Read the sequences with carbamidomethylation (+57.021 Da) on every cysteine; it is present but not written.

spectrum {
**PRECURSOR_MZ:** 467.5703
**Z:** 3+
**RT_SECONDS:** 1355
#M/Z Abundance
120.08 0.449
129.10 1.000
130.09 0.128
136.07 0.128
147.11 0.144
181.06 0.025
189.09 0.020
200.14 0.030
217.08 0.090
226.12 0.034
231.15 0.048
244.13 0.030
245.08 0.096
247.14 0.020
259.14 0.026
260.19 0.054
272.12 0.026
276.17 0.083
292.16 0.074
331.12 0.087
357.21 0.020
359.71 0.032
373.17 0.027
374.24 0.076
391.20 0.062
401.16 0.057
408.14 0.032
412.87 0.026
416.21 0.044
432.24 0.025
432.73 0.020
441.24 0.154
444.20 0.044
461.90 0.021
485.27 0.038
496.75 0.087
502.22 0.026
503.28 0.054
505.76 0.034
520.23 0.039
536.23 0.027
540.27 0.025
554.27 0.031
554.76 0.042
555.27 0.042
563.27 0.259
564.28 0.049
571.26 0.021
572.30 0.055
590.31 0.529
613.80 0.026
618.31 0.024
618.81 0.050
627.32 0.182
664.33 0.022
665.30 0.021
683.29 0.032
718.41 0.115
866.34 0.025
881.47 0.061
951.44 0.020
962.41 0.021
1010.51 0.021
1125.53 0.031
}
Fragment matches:
129.10  y1-H2O+
590.31  y5+
120.08  imm F
563.27  y9++
627.32  y10++
441.24  y7++
147.11  y1+
130.09  y1-NH3+
136.07  imm Y
718.41  y6+
245.08  internal-DE
217.08  internal-SE
496.75  y8-H2O++
331.12  internal-SEN
276.17  b2+
374.24  y3+
292.16  internal-YK
391.20  b3+
881.47  y7+
572.30  y5-H2O+
260.19  y2+
503.28  y4+
444.20  internal-SENI
554.76  y9-NH3++
520.23  b4+
485.27  y4-H2O+
505.76  y8++
408.14  internal-DEY
683.29  b5+
359.71  y6++
1125.53  y9+
554.27  y9-H2O++
244.13  internal-KD
536.23  internal-KDEY
502.22  b4-H2O+
259.14  b2-NH3+
432.24  y7-H2O++
618.31  y10-H2O++
461.90  precursor-NH3+++
571.26  b9++
1010.51  y8+
357.21  y3-NH3+
189.09  internal-SE-CO
Candidate peptides:
1. FKDEYKSENIK (prob. 99%)
Mods: none
Formula: C63H97N15O21
Calculated mass: 1399.6983 Da
Precursor error: -6.6 ppm
Intensity explained: 87%
Cleavages seen: 10 of 10
Stretches of unproven order: none

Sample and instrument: Sample origin: Homo sapiens. Protease: trypsin. The data were collected using HCD fragmentation.